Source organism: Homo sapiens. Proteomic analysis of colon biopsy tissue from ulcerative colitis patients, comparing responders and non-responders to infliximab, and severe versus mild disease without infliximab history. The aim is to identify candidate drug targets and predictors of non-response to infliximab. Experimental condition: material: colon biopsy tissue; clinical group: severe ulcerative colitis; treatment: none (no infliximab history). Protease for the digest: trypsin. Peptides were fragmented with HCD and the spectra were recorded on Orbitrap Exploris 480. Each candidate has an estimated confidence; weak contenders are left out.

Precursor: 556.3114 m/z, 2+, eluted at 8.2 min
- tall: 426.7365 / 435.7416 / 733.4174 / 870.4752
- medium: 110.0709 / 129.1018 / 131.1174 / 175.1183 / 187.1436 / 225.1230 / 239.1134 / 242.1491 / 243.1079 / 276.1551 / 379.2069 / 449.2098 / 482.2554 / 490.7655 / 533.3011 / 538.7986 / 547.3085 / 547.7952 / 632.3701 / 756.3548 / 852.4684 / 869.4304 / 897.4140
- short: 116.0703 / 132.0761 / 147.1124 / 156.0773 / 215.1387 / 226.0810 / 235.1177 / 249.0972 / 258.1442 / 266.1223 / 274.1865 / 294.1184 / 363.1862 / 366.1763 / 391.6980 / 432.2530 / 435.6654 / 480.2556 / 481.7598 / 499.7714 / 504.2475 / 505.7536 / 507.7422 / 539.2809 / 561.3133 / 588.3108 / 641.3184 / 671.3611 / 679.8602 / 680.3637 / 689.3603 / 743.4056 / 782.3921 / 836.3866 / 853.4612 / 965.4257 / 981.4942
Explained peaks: 175.1183 = y1+, 274.1865 = y2+, 432.2530 = y4+, 533.3011 = y5+, 632.3701 = y6+, 733.4174 = y7+, 870.4752 = y8+, 435.7416 = y8++, 499.7714 = y9++, 242.1491 = b2+, 379.2069 = b3+, 480.2556 = b4+, 680.3637 = b6+, 852.4684 = y8-H2O+, 426.7365 = y8-H2O++, 490.7655 = y9-H2O++, 225.1230 = b2-NH3+, 561.3133 = b5-H2O+, 547.3085 = precursor-H2O++, 547.7952 = precursor-NH3++, 239.1134 = internal HT, 258.1442 = internal ASV, 266.1223 = internal QH, 110.0709 = immonium H
What it could be:
1. IQHTVTASVR | 99%
PTMs: none
Formula: C47H82N16O15
Mass error: -5.7 ppm
Matched intensity: 65%
Bonds covered: 8 of 9
Protein: von Willebrand factor (VWF, P04275)
Position in protein: 482-491
Precursor neutral mass: 1110.608 Da
Stretches of unproven order: A7-S8